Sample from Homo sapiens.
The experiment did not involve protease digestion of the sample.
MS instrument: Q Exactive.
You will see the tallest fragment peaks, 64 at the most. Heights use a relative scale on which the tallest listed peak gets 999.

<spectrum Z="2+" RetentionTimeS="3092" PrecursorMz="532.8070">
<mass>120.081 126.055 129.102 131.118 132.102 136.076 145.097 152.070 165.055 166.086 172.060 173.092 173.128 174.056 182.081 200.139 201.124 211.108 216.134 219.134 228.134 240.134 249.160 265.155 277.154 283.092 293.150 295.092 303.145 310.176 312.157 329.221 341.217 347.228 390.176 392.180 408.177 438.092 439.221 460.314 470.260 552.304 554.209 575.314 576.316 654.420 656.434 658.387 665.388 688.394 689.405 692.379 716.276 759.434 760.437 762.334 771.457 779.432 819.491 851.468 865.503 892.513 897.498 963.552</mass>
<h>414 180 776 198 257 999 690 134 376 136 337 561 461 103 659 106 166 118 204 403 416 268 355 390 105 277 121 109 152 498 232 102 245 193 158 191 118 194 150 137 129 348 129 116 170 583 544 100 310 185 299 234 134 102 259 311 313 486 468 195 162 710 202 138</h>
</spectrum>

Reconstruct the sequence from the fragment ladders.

A neutral mass of 1063.599 Da follows from the precursor at m/z 532.8070 with charge 2+.

y series, C-terminal residue first, counted from water plus a proton (19.018):
y1 182.081: +163.063 = Y
y2 310.176: +128.095 = K
y3 439.221: +129.045 = E
y4 552.304: +113.083 = L/I
y5 665.388: +113.084 = L/I
y6 779.432: +114.044 = N
y7 892.513: +113.081 = L/I
y8 963.552: +71.039 = A
Whole peptide (MH+) minus the last y ion: 101.05 = T

The match is the peptide TALNILEKY. Its calculated mass is 1063.591 Da. The steps do not tell L from I, so the letters chosen there are not shown by the ladders.

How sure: confident
Interpreted peaks:
  136.08 immonium Y
  145.10 a2
  173.09 b2
  182.08 y1
  293.15 y2-NH3
  310.18 y2
  341.22 int(LNI)
  439.22 y3
  470.26 int(NILE)
  552.30 y4
  665.39 y5
  779.43 y6
  892.51 y7
  963.55 y8